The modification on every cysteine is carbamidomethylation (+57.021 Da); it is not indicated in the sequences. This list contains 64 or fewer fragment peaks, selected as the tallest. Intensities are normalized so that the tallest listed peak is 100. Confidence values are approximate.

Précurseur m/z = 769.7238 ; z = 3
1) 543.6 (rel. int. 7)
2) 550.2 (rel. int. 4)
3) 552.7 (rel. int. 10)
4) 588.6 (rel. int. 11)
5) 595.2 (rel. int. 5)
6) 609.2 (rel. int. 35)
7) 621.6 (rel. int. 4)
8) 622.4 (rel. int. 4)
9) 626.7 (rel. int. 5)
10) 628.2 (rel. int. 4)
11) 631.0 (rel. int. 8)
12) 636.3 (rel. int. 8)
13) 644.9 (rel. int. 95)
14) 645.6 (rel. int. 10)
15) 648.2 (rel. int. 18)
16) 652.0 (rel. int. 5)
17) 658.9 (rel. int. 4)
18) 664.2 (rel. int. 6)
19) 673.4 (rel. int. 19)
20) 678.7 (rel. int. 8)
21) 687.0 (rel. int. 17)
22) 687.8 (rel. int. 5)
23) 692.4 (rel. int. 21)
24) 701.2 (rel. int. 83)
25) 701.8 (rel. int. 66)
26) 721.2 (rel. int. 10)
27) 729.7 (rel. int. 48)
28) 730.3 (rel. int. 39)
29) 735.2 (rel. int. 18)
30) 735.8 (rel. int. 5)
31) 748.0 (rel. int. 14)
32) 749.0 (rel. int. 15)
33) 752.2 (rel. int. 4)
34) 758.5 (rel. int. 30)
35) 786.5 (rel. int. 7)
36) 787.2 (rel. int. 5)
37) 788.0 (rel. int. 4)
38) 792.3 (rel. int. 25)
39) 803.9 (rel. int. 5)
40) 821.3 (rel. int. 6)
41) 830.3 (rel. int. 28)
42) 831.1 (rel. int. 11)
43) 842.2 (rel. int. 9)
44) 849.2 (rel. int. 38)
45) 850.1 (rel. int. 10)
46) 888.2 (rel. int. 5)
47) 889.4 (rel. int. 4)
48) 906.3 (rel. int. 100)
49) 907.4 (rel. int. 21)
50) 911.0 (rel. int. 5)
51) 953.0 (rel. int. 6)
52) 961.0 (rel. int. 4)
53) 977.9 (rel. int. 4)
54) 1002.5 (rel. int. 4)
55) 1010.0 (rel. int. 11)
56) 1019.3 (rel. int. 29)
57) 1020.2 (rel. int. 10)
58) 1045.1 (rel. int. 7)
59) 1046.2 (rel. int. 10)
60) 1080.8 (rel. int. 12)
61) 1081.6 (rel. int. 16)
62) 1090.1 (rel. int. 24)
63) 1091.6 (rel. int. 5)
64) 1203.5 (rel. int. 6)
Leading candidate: MRDFKPDTIIAIGGGSPM[+15.9949]DAAK
Posterior probability: 0.99
Alternative assignments: none found
Molecular formula: C99H163N27O32S2
Monoisotopic mass: 2306.1399 Da
Error: +4.2 ppm
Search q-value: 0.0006
Protein: Aldehyde-alcohol dehydrogenase (C8U37_1337, A0A2T5I843)
Species: Trichococcus patagoniensis
Observed mass: 2306.150 Da
Order not fixed by the main ion series: M1-F4, K5-T8, P17-D19
Assigned peaks: b4 (550.2) | b9++ (552.7) | b10++ (609.2) | b11++ (644.9) | y6 (648.2) | y14++ (658.9) | b12-H2O++ (692.4) | b12++ (701.2) | b13++ (729.7) | y7 (735.2) | b14++ (758.5) | y8 (792.3) | b16++ (830.3) | y9 (849.2) | y9 13C (850.1) | y10-H2O (888.2) | y10 (906.3) | y10 13C (907.4) | b19++ (1010.0) | y11 (1019.3) | y11 13C (1020.2) | b21++ (1080.8) | y13 (1203.5)

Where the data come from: The sample is from Trichococcus patagoniensis. The sample: strain: DSM 18806T; material: cells; treatment: growth at 30 °C; extract: French press lysate, in-gel tryptic digest; fraction: gel slice a. The peptides come from proteins digested with trypsin. Instrument used: LTQ Orbitrap. Fragmentation used: CID. Low-resolution MS/MS; allow 0.5 m/z on fragment masses.